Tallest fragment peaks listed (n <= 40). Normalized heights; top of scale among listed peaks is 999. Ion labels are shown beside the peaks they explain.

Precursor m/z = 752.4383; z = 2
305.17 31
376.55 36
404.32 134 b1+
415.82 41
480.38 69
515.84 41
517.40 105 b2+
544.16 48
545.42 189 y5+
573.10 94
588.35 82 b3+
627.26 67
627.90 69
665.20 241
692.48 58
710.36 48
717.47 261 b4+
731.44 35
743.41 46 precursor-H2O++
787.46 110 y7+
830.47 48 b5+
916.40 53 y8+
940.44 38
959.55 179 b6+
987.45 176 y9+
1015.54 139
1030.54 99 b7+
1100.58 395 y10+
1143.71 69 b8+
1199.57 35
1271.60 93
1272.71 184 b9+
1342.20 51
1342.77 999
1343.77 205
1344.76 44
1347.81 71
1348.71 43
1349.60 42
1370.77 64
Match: [TMTpro]-VLAELEALEGR [99%]
Formula: C60[13C]7H115N15[15N]2O21
Monoisotopic mass: 1502.8629 Da
Precursor error: -0.6 ppm
From protein: Phosphoenolpyruvate carboxykinase [GTP], mitochondrial (Pck2, Q8BH04)
Protein positions: 626-636
Species: Mus musculus
Neutral mass: 1502.862 Da
Specificity: one end was not made by the enzyme

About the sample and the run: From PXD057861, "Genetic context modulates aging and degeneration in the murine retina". Origin (species): Mus musculus. Proteomics part of a multi-omics study of retinal aging across nine genetically diverse mouse strains (C57BL/6J, 129S1/SvImJ, NZO/HlLtJ, WSB/EiJ, CAST/EiJ, PWK/PhJ, NOD/ShiLtJ, A/J, BALB/cJ) at 4, 12 and 18+ months in both sexes. Retinal samples were randomized into TMTpro 16-plex multiplexes with a pooled carrier channel, so each run mixes strains and ages. The proteins had been digested by trypsin. Mass spectrometer: Orbitrap Eclipse. Fragmentation method: CID. The fragment scans are low resolution (about ±0.5 m/z).